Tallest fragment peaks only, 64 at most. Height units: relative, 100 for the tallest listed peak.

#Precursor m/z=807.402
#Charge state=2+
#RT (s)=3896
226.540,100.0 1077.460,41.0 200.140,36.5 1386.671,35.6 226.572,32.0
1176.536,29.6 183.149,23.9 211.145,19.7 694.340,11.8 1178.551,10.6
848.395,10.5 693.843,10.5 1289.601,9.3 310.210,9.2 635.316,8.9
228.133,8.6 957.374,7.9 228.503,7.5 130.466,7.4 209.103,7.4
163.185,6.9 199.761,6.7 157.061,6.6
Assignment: QVPLVGGDYYPSYR (confidence 90%)
Modifications: none
Theoretical neutral mass: 1612.7886 Da
Matched intensity: 55%
Protein: Protein kinase domain-containing protein (FOMPIDRAFT_86274, S8EUX0)
Location: 330-343
Observed mass: 1612.789 Da
Fragment annotation: y(9) at 1077.460, a(2) at 200.140, y(12) at 1386.671, y(10) at 1176.536, PL-CO internal at 183.149, PL internal at 211.145, y(12)(2+)+i at 694.340, y(6) at 848.395, y(12)(2+) at 693.843, y(11) at 1289.601, VPL internal at 310.210, b(2) at 228.133

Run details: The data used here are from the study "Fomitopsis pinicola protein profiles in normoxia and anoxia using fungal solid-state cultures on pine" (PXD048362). The specimen is from Fomitopsis pinicola. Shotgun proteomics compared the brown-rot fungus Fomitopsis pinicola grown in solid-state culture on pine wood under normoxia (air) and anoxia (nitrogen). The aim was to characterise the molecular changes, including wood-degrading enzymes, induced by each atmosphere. Proteolytic enzyme: trypsin. Acquisition instrument: Orbitrap Exploris 480.